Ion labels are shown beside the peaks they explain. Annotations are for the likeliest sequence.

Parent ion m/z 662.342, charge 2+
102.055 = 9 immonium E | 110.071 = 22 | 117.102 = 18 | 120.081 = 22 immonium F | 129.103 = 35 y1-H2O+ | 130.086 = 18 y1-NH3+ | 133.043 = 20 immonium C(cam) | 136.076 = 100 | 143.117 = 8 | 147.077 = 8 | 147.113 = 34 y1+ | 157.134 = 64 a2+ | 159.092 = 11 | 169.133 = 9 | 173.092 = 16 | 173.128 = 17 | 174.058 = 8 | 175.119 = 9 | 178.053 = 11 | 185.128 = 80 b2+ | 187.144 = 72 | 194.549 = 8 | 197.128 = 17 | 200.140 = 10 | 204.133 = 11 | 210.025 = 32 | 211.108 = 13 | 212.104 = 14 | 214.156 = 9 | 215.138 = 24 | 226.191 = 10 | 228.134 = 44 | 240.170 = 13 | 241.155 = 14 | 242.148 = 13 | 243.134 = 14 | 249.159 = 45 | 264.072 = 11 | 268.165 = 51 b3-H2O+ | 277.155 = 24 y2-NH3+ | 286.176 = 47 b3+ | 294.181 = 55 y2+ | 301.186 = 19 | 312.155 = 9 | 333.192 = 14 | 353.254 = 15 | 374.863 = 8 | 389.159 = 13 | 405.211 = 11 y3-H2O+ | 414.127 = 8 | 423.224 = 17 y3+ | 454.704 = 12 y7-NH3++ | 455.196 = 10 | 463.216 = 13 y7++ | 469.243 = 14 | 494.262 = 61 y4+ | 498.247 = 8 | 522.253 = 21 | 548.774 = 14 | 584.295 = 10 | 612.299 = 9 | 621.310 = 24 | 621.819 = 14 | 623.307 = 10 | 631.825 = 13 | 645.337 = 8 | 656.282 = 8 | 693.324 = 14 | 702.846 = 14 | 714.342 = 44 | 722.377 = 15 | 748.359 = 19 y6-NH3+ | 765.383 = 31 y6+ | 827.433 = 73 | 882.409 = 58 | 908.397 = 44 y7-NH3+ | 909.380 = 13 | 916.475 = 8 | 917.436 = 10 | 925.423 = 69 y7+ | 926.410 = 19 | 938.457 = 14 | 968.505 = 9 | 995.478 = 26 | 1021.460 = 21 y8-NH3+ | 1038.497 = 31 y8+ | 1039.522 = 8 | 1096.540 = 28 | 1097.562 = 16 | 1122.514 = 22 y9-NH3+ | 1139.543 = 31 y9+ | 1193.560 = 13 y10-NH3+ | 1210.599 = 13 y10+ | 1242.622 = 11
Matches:
1. IATLC[Carbamidomethyl]NR[Deamidated]AEFK, probability 0.99
Mods: carbamidomethylation on C5 and citrullination on R7 | Intensity explained: 41% | Observed mass: 1322.669 Da | Residues whose order the peaks leave open: N6-R7

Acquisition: Digestion protease: trypsin. Spectra from Q Exactive, fragmentation method HCD.